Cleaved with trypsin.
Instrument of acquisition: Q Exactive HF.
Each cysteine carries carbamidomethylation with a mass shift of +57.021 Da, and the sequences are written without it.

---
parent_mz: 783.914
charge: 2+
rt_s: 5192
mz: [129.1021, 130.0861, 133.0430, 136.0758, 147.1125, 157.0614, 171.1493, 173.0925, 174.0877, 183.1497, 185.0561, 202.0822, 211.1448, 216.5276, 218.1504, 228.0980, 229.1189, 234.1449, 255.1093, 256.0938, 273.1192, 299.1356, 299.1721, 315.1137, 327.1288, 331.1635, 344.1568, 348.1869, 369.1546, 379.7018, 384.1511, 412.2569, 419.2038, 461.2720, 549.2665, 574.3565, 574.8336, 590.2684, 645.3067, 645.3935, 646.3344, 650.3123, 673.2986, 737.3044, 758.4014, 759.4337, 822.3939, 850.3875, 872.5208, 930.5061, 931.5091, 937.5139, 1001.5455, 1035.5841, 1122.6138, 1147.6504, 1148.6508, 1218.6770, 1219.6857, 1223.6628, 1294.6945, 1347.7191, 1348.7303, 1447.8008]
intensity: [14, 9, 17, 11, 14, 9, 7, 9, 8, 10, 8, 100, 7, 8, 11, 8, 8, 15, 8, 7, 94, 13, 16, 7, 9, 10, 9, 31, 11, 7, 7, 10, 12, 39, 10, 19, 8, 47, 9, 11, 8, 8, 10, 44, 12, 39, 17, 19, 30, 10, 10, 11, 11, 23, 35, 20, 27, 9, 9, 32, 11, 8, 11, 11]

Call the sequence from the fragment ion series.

The precursor is at m/z 783.914, its charge is 2+, and its neutral mass is 1565.813 Da.

y ions in order from the C-terminus, measured from water plus a proton (19.018):
y1 147.1125: +128.0947 = K
y2 234.1449: +87.0324 = S
y3 348.1869: +114.0420 = N
y4 461.2720: +113.0851 = L/I
y5 574.3565: +113.0845 = L/I
y6 645.3935: +71.0370 = A
y7 759.4337: +114.0402 = N
y8 872.5208: +113.0871 = L/I
y9 1035.5841: +163.0633 = Y
y10 1122.6138: +87.0297 = S
y11 1223.6628: +101.0490 = T
y12 1294.6945: +71.0317 = A
From the end of the y ladder to the whole peptide (MH+): 272.13 = residues not identified by this step

b series, N-terminal end first, starting from the mass of a proton (1.007):
b2 202.0822: +201.0749 = a gap that may be N + S (this step gives no order)
b3 273.1192: +71.0370 = A
b4 344.1568: +71.0376 = A

What the steps support is {201.0749}AATSYLNALLNSK; they leave the rest open. Leu and Ile weigh the same, so both are written L.

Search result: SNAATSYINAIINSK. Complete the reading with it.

- SN: calculated 201.075, observed 201.0749
The peptide's calculated mass is 1565.805 Da.

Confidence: 0.90
Explained peaks:
147.1125	y1 +K
234.1449	y2 +S
348.1869	y3 +N
461.2720	y4 +I
574.3565	y5 +I
645.3935	y6 +A
759.4337	y7 +N
872.5208	y8 +I
1035.5841	y9 +Y
1122.6138	y10 +S
1223.6628	y11 +T
1294.6945	y12 +A
202.0822	b2 +SN
273.1192	b3 +A
344.1568	b4 +A
129.1021	y1-H2O
130.0861	y1-NH3
331.1635	y3-NH3
1347.7191	y13-H2O
185.0561	b2-NH3
255.1093	b3-H2O
256.0938	b3-NH3
327.1288	b4-NH3
174.0877	a2
173.0925	int. AT
299.1721	int. INA
412.2569	int. INAI
136.0758	imm Y
1348.7303	y13-H2O isotope
Another precursor seems to contribute: RFDNGM[+15.9949]ICATENSAVVEAPIYKEWLAK/4 at m/z 782.89, with y2 218.1504, b3 419.2038, b5 590.2684, b6 737.3044, b7 850.3875, y7 937.5139, y9 1147.6504